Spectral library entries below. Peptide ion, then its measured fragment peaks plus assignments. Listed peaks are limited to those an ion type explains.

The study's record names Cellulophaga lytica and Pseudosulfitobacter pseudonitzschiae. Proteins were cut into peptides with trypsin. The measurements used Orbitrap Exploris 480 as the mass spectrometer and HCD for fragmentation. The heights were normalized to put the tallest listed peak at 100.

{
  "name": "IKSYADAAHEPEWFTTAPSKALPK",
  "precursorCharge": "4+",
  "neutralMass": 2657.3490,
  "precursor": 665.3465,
  "peak_list": {"110.071": [7, "imm H"], "120.081": [38, "imm F"], "129.102": [100, "y1-H2O"], "136.075": [6, "imm Y"], "159.092": [17, "imm W"], "226.155": [9, "y2-H2O"], "242.186": [13, "b2"], "244.165": [22, "y2"], "313.188": [7, "internal-PSK"], "370.737": [26, "y7^2"], "406.256": [9, "y8^2"], "479.242": [4, "b9^2"], "497.309": [20, "internal-PSKAL"], "507.304": [5, "y10^2"], "543.764": [6, "b10^2"], "643.414": [6, "y6"], "656.810": [17, "b12^2"], "740.469": [69, "y7"], "740.846": [4, "b13-H2O^2"], "749.852": [23, "b13^2"], "786.930": [10, "y14^2"], "806.400": [15, "y22^3"], "811.509": [14, "y8"], "820.419": [4, "b8"], "823.389": [9, "b14^2"], "864.911": [10, "b15-H2O^2"], "912.554": [18, "y9"], "1013.599": [18, "y10"], "1086.522": [5, "b10"], "1087.531": [5, "b10+i"], "1160.677": [4, "y11"]}
}
Confidence: 99%

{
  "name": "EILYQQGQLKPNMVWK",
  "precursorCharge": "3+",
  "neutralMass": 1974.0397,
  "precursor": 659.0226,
  "peak_list": {"101.071": [14, "imm Q"], "102.055": [14, "a1"], "129.102": [21, "y1-H2O"], "130.086": [6, "y1-NH3"], "136.076": [63, "imm Y"], "147.113": [16, "y1"], "159.092": [16, "imm W"], "186.088": [4, "internal-QG"], "212.104": [4, "internal-PN"], "215.139": [100, "a2"], "225.123": [9, "b2-H2O"], "243.134": [38, "b2"], "249.160": [17, "internal-LY-CO"], "257.124": [5, "internal-QQ"], "277.154": [6, "internal-LY"], "292.129": [18, "internal-YQ"], "314.146": [8, "internal-QQG"], "316.167": [4, "y2-NH3"], "333.192": [42, "y2"], "338.208": [13, "b3-H2O"], "343.144": [5, "internal-PNM"], "356.219": [7, "b3"], "405.213": [7, "internal-LYQ"], "420.188": [4, "internal-YQQ"], "432.262": [7, "y3"], "442.212": [8, "internal-PNMV"], "451.751": [4, "y7^2"], "563.307": [5, "y4"], "600.831": [18, "y10^2"], "628.296": [4, "internal-PNMVW"], "656.350": [22, "y11-NH3^2"], "664.861": [25, "y11^2"], "720.380": [54, "y12-NH3^2"], "728.891": [37, "y12^2"], "774.397": [55, "y6"], "801.902": [6, "y13-NH3^2"], "810.422": [63, "y13^2"], "866.963": [47, "y14^2"], "902.499": [15, "y7"], "1015.579": [12, "y8"], "1200.657": [18, "y10"], "1311.696": [4, "y11-NH3"], "1328.704": [8, "y11"]}
}
Confidence: 99%

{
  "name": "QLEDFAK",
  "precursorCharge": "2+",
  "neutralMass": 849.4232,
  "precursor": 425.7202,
  "peak_list": {"101.071": [9, "a1"], "101.108": [6, "imm K"], "102.055": [20, "imm E"], "120.081": [43, "imm F"], "129.102": [77, "y1-H2O"], "130.086": [38, "y1-NH3"], "147.113": [71, "y1"], "200.139": [8, "y2-H2O"], "201.124": [7, "y2-NH3"], "214.154": [16, "a2"], "218.150": [30, "y2"], "224.140": [11, "b2-H2O"], "225.123": [18, "b2-NH3"], "365.219": [33, "y3"], "374.136": [7, "internal-EDF-H2O"], "392.145": [7, "internal-EDF"], "416.715": [100, "parent-H2O^2"], "468.209": [34, "b4-H2O"], "469.196": [12, "b4-NH3"], "480.245": [38, "y4"], "609.287": [70, "y5"], "615.276": [23, "b5-H2O"], "686.311": [18, "b6-H2O"], "722.376": [11, "y6"]}
}
Confidence: 99%

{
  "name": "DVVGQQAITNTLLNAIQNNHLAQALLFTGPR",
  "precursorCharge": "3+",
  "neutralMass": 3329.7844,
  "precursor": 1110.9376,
  "peak_list": {"101.071": [8, "imm Q"], "157.097": [4, "internal-VG"], "186.087": [13, "internal-GQ"], "187.108": [33, "a2"], "200.103": [5, "internal-QA"], "215.103": [52, "b2"], "257.125": [7, "internal-QQ"], "272.172": [3, "y2"], "285.156": [24, "internal-VGQ"], "313.188": [4, "internal-QAI"], "314.171": [20, "b3"], "329.193": [13, "y3"], "371.193": [12, "b4"], "385.182": [19, "internal-GQQA"], "413.215": [13, "y4-NH3"], "430.239": [16, "y4"], "471.259": [5, "a5"], "481.240": [6, "b5-H2O"], "482.229": [4, "b5-NH3"], "499.252": [17, "b5"], "577.310": [19, "y5"], "609.299": [5, "b6-H2O"], "610.288": [5, "b6-NH3"], "627.310": [21, "b6"], "670.352": [3, "a7"], "680.339": [6, "b7-H2O"], "681.323": [10, "b7-NH3"], "690.394": [15, "y6"], "698.348": [39, "b7"], "776.422": [5, "y14^2"], "794.409": [5, "b8-NH3"], "803.479": [10, "y7"], "811.432": [13, "b8"], "831.450": [5, "y15-H2O^2"], "831.944": [9, "y15-NH3^2"], "840.453": [12, "y15^2"], "874.516": [12, "y8"], "896.998": [11, "y16^2"], "932.516": [15, "y17^2"], "981.025": [5, "y18-NH3^2"], "981.528": [8, "y18-NH3^2+i"], "989.536": [34, "y18^2"], "1002.574": [12, "y9"], "1037.566": [4, "y19-NH3^2"], "1046.082": [31, "y19^2"], "1073.611": [25, "y10"], "1102.625": [22, "y20^2"], "1105.265": [3, "parent-NH3^3"], "1144.638": [5, "y21-NH3^2"], "1153.141": [23, "y21^2"], "1186.696": [13, "y11"], "1201.651": [11, "y22-NH3^2"], "1210.162": [32, "y22^2"], "1251.685": [8, "y23-H2O^2"], "1252.176": [30, "y23-NH3^2"], "1260.687": [100, "y23^2"], "1308.718": [15, "y24-NH3^2"], "1317.231": [48, "y24^2"], "1323.752": [9, "y12"], "1335.719": [4, "b13-H2O"], "1343.749": [4, "y25-H2O^2"], "1344.239": [14, "y25-NH3^2"], "1352.750": [45, "y25^2"], "1407.781": [3, "y26-H2O^2"], "1408.268": [16, "y26-NH3^2"], "1416.779": [21, "y26^2"], "1437.802": [5, "y13"], "1500.801": [5, "y28-NH3^2"], "1509.313": [9, "y28^2"], "1551.833": [6, "y14"], "1679.904": [8, "y15"]}
}
Confidence: 99%